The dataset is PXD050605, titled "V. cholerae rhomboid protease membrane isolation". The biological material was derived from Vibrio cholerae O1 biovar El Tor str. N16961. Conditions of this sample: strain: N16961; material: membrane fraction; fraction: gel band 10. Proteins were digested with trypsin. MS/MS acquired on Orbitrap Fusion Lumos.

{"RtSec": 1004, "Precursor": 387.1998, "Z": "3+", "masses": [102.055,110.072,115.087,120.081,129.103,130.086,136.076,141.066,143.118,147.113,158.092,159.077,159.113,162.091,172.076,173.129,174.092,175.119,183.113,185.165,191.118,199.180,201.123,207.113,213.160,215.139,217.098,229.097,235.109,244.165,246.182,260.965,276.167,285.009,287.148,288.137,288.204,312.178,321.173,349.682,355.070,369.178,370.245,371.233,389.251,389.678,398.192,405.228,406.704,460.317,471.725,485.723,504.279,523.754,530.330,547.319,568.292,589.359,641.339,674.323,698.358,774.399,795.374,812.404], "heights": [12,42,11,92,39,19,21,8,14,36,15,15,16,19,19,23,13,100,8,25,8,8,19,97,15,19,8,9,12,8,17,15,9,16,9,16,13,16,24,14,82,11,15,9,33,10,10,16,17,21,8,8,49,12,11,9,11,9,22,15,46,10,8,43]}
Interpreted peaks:
- 175.119: y1
- 207.113: int SF-CO
- 120.081: immonium F
- 504.279: y4
- 698.358: y6
- 812.404: y7
- 110.072: immonium H
- 389.251: y3
- 321.173: y5²⁺
- 173.129: a2
- 641.339: y5
- 215.139: int IT
- 201.123: b2
- 406.704: y7²⁺
- 158.092: y1-NH3
- 349.682: y6²⁺
- 523.754: y9²⁺
- 235.109: int SF
- 398.192: y7-NH3²⁺
- 276.167: y2
- 795.374: y7-NH3
- 183.113: b2-H2O
- 471.725: y8-NH3²⁺
- 217.098: int SF-H2O
Putative IDs:
#1 ISFNGHDITR (prob. 0.99)
Chemical formula: C50H78N16O16; Precursor error: -0.5 ppm; Intensity explained: 53%; Bonds covered: 9 of 9; Taxon: Vibrio cholerae; Precursor neutral mass: 1158.578 Da